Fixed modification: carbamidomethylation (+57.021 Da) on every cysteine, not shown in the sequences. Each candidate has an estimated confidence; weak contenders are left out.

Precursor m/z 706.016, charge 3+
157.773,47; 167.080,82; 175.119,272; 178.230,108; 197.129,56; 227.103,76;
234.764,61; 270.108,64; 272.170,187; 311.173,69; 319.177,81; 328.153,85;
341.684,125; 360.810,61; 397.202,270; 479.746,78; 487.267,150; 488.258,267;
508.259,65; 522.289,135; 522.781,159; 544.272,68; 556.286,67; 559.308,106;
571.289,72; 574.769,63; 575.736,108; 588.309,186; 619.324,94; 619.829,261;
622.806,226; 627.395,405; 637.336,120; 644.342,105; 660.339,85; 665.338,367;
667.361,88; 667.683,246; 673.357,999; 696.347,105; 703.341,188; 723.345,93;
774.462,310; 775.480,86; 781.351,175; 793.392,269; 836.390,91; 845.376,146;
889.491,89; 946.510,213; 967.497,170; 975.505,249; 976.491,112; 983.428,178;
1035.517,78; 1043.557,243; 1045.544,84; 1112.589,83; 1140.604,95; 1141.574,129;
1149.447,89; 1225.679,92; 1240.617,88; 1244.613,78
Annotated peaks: 175.119 y1 +R, 627.395 y5, 774.462 y6 +F, 889.491 y7 +D, 946.510 y8 +G, 1043.557 y9 +P, 522.289 y9++, 665.338 b5, 793.392 b6 +Q, 397.202 b6++, 1112.589 y10-H3PO4, 1225.679 y11-H3PO4, 975.505 b8-H3PO4, 488.258 b8-H3PO4++, 1244.613 b11-H3PO4, 622.806 b11-H3PO4++, 696.347 b12-H3PO4++, 673.357 p-H3PO4+++, 270.108 internal-PGD
What it could be:
  IEREHQIS[Phospho]PGDFPNLKR: 99%
Elemental formula: C89H143N28O30P
Theoretical neutral mass: 2115.0263 Da
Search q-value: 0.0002
Protein: EH domain-containing protein 3 (Ehd3, Q9QXY6)
Protein positions: 342-358
Organism: Mus musculus
Precursor neutral mass: 2115.026 Da
Order not fixed by the main ion series: I1-H5, I7-S8, P13-K16

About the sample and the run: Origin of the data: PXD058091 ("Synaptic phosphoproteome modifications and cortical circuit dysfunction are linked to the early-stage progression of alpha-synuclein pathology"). The biological material was derived from Mus musculus. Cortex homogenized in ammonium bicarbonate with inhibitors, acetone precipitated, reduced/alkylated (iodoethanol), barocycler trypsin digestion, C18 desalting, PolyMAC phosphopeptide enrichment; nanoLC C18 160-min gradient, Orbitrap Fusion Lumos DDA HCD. The sample: strain: C57; material: sensorimotor cortex homogenate; treatment: alpha-synuclein preformed fibrils; time: 3 months post-injection; extract: phosphopeptide enrichment (PolyMAC). The digestion used trypsin. Mass spectrometer Orbitrap Fusion Lumos, fragmentation HCD.